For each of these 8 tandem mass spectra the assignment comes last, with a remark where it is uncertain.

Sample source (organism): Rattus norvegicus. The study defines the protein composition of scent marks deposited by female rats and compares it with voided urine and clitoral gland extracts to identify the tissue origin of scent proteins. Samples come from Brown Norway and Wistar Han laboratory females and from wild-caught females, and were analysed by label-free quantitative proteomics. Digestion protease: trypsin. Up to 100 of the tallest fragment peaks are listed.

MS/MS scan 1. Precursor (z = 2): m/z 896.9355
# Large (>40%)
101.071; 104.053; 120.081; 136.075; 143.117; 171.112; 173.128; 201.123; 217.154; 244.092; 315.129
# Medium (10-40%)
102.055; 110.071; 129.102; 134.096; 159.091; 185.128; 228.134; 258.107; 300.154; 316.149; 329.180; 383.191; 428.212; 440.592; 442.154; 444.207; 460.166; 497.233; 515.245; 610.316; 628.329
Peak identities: 101.07 = imm. Q, 102.06 = imm. E, 104.05 = imm. M, 173.13 = a2, 201.12 = b2, 217.15 = y2, 300.15 = int DAL, 315.13 = int QDA, 316.15 = int SDI, 329.18 = b3, 428.21 = int QDAL, 444.21 = b4, 460.17 = int QESD, 497.23 = b5-H2O, 515.25 = b5, 610.32 = b6-H2O, 628.33 = b6
Plausible peptides:
- TVQDALSSMQESDIAVV, probability 0.90
Explained intensity: 57% | Specificity: one end was not made by the enzyme | Order not shown by the fragments: T1-V2, S7-A15

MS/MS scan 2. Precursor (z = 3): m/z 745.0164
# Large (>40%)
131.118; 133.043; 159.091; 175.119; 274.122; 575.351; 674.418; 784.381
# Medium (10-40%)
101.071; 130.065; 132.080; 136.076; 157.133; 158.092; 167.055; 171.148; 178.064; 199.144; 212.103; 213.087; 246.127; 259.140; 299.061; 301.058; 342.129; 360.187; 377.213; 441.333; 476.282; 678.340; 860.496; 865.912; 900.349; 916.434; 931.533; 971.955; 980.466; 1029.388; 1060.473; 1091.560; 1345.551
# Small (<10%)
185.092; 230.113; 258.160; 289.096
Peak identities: 101.07 = imm. Q, 133.04 = imm. C(cam), 136.08 = imm. Y, 158.09 = y1-NH3, 159.09 = imm. W, 171.15 = int VV-CO, 175.12 = y1, 185.09 = int PD-CO, 199.14 = int VV, 212.10 = int QT-H2O, 213.09 = int PD, 230.11 = int QT, 246.13 = a2, 259.14 = y2-NH3, 274.12 = b2, 289.10 = int C[Carbamidomethyl]Q, 360.19 = y3-NH3, 377.21 = y3, 476.28 = y4, 575.35 = y5, 674.42 = y6, 678.34 = y11^2, 784.38 = y13^2, 860.50 = y7, 865.91 = y14^2, 916.43 = y15^2, 931.53 = y8, 971.96 = y16-NH3^2, 980.47 = y16^2, 1029.39 = b8, 1060.47 = y17^2, 1091.56 = y9
Plausible peptides:
- IC[Carbamidomethyl]QTYPDEIC[Carbamidomethyl]AWVVVTTR with a sodium ion in place of a proton (+21.982 Da) (unlocalised), probability 0.90

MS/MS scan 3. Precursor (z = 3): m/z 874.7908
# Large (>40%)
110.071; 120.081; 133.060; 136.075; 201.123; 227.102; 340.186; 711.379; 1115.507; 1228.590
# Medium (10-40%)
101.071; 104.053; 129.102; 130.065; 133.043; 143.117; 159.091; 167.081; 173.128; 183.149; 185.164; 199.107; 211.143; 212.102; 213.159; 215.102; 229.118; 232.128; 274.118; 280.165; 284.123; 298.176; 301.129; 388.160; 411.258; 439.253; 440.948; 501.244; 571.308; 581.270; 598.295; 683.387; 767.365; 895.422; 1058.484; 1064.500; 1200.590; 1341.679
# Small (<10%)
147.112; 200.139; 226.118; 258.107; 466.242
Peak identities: 101.07 = imm. Q, 110.07 = imm. H, 133.06 = y1, 136.08 = imm. Y, 159.09 = imm. W, 183.15 = int LP-CO, 185.16 = int LV-CO, 199.11 = int PE-CO, 201.12 = a2, 211.14 = int LP, 213.16 = int LV, 215.10 = y2-NH3, 227.10 = int PE, 229.12 = b2, 232.13 = y2, 274.12 = int SW, 280.17 = int PLS-H2O, 298.18 = int PLS, 301.13 = int WN, 340.19 = int IPE, 388.16 = int SWN, 411.26 = int LPLS, 439.25 = int PELV, 501.24 = int LSWN, 571.31 = y5, 598.30 = int PLSWN, 711.38 = int PLSWNI, 767.37 = b7, 895.42 = b8, 1058.48 = b9, 1115.51 = b10, 1200.59 = a11, 1228.59 = b11, 1341.68 = b12
Plausible peptides:
- DILSSHNQYGILPLSWNIPELVN, probability 0.90
Explained intensity: 80% | Specificity: one end was not made by the enzyme | Order not shown by the fragments: D1-I2, L3-N7, P13-I18, P19-L21

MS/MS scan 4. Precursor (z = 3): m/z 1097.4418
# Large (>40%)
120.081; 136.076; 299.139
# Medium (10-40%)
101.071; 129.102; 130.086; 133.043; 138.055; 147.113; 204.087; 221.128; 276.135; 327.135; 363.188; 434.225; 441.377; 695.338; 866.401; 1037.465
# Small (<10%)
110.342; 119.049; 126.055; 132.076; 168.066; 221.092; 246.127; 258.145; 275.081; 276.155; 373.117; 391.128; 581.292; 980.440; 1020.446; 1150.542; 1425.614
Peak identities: 101.07 = imm. Q, 120.08 = imm. F, 129.10 = y1-H2O, 130.09 = y1-NH3, 133.04 = imm. C(cam), 136.08 = imm. Y, 147.11 = y1, 221.09 = int YG, 258.15 = y2-H2O, 275.08 = int GGC[Carbamidomethyl], 276.14 = int FQ, 276.16 = y2, 299.14 = a2, 327.14 = b2, 363.19 = y3, 373.12 = int C[Carbamidomethyl]ET-H2O, 391.13 = int C[Carbamidomethyl]ET, 434.23 = y4, 581.29 = y5, 695.34 = y6, 866.40 = y8, 980.44 = y9, 1020.45 = y10-NH3, 1037.47 = y10, 1150.54 = y11
Plausible peptides:
- YYYN[Deamidated]GASM[Oxidation]AC[Carbamidomethyl]ETFQYGGC[Carbamidomethyl]LGNGNNFASEK, probability 0.85
- YYYNGASM[Oxidation]AC[Carbamidomethyl]ETFQ[Deamidated]YGGC[Carbamidomethyl]LGNGNNFASEK, probability 0.05
Explained intensity: 83% | Order not shown by the fragments: Y3-C18, G22-N23

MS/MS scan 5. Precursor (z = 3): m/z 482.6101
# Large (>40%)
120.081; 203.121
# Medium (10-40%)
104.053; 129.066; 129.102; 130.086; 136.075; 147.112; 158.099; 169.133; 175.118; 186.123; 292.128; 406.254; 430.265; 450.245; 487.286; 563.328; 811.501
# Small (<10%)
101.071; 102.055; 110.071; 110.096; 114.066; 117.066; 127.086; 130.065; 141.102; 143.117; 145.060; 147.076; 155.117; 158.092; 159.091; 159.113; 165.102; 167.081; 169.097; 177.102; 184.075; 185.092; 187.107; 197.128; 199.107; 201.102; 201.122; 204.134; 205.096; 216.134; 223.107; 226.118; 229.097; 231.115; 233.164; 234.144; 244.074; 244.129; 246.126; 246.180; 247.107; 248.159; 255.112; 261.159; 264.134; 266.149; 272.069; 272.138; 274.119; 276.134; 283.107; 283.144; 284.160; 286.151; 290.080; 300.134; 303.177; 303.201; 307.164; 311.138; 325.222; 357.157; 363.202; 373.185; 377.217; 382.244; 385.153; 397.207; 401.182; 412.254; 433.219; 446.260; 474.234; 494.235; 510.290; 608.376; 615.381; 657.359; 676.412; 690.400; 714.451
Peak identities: 104.05 = imm. M, 120.08 = imm. F, 129.10 = y1-H2O, 130.09 = y1-NH3, 147.11 = y1, 203.12 = a2, 226.12 = int VSG-H2O, 231.12 = b2, 244.13 = int VSG, 246.18 = y2, 266.15 = int PSV-H2O, 274.12 = int SGF-H2O, 284.16 = int PSV, 292.13 = int SGF, 300.13 = b3-H2O, 357.16 = b4-H2O, 382.24 = int PVK[Carbamidomethyl], 406.25 = y7^2, 412.25 = y4-H2O, 430.27 = y4, 615.38 = y5, 714.45 = y6, 811.50 = y7
Plausible peptides:
- MVSGFIPVK[Carbamidomethyl]PSVK, probability 0.75
- something else, probability 0.25

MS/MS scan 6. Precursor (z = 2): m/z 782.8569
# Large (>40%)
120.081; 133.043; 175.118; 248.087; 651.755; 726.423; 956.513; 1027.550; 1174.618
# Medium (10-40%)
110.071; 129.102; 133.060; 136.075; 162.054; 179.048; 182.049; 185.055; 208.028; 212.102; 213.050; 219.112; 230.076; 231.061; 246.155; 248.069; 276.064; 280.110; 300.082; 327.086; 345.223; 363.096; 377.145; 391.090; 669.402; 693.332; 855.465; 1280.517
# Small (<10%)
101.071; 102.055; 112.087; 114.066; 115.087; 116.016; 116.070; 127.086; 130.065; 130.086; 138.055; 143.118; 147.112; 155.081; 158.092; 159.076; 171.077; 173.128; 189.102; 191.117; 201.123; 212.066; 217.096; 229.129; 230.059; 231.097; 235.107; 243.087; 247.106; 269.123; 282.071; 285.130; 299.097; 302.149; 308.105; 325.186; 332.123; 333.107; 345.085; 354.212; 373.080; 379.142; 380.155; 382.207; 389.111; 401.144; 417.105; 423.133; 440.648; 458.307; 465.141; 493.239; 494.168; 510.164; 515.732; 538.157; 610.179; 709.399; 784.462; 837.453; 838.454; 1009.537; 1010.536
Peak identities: 102.06 = imm. E, 112.09 = imm. R-NH3, 120.08 = imm. F, 127.09 = int GP-CO, 133.04 = imm. C(cam), 155.08 = int GP, 158.09 = y1-NH3, 175.12 = y1, 191.12 = int FA-CO, 212.10 = int PN, 213.05 = b2-H2O, 219.11 = int FA, 229.13 = y2-NH3, 231.06 = b2, 231.10 = int TE, 246.16 = y2, 248.07 = int N[Deamidated]C[Carbamidomethyl]-CO, 269.12 = int GPN, 276.06 = int N[Deamidated]C[Carbamidomethyl], 280.11 = int C[Carbamidomethyl]F-CO, 308.11 = int C[Carbamidomethyl]F, 325.19 = int PNL, 345.22 = y3, 363.10 = a3, 373.08 = b3-H2O, 379.14 = int C[Carbamidomethyl]FA, 382.21 = int GPNL, 391.09 = b3, 423.13 = int N[Deamidated]C[Carbamidomethyl]F, 458.31 = y4, 494.17 = int N[Deamidated]C[Carbamidomethyl]FA, 510.16 = a4, 538.16 = b4, 669.40 = y6, 709.40 = y7-NH3, 726.42 = y7, 837.45 = y8-H2O, 855.47 = y8, 956.51 = y9, 1009.54 = y10-H2O, 1027.55 = y10, 1174.62 = y11
Plausible peptides:
- DN[Deamidated]C[Carbamidomethyl]FATEGPNLVAR, probability 0.98
Explained intensity: 58% | Order not shown by the fragments: D1-N2, P9-N10

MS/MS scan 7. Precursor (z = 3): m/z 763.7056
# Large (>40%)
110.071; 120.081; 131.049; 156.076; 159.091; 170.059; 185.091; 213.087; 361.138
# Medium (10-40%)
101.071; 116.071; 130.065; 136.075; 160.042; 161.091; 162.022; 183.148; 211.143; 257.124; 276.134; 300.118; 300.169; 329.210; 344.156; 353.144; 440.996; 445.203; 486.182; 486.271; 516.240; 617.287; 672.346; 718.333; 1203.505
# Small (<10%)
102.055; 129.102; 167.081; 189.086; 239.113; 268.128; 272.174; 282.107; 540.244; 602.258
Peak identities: 101.07 = imm. Q, 110.07 = imm. H, 120.08 = imm. F, 156.08 = y1, 159.09 = imm. W, 161.09 = a2, 189.09 = b2, 239.11 = y2-H2O, 257.12 = y2, 268.13 = b3-H2O, 282.11 = int PDS-H2O, 300.12 = int PDS, 344.16 = y3, 445.20 = y4, 486.18 = int PDSAD, 486.27 = int PIFQ, 516.24 = y5, 602.26 = y12^2, 617.29 = y6, 672.35 = int PIFQW, 718.33 = y7, 1203.51 = y12
Plausible peptides:
- TSPIFQWLIPDSADTTATSTH, probability 0.90
Explained intensity: 51% | Specificity: one end was not made by the enzyme | Order not shown by the fragments: T1-S2, P3-I9, P10-D14

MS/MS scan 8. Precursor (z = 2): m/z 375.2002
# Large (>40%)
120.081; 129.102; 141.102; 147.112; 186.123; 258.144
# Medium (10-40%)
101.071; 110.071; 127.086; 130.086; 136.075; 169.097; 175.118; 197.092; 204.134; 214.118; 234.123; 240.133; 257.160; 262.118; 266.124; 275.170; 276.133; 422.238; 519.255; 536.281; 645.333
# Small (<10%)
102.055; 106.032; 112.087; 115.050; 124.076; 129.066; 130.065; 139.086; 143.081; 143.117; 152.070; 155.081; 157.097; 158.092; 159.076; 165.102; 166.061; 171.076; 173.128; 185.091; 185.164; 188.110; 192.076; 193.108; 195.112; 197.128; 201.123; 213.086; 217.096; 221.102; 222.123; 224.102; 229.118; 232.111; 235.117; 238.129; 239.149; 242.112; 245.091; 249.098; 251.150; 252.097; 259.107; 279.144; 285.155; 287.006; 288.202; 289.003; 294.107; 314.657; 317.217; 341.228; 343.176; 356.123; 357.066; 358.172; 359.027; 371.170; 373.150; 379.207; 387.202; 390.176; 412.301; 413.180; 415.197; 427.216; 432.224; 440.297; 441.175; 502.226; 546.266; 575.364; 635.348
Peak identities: 120.08 = imm. F, 129.10 = a1, 130.09 = y1-NH3, 147.11 = y1, 157.10 = b1, 186.12 = y2-H2O, 195.11 = y5^2, 204.13 = y2, 276.13 = int FGA, 343.18 = b3-H2O, 432.22 = b4, 546.27 = b6
Plausible peptides:
- [Carbamyl]-LFGAGGGK, probability 0.35
- something else, probability 0.65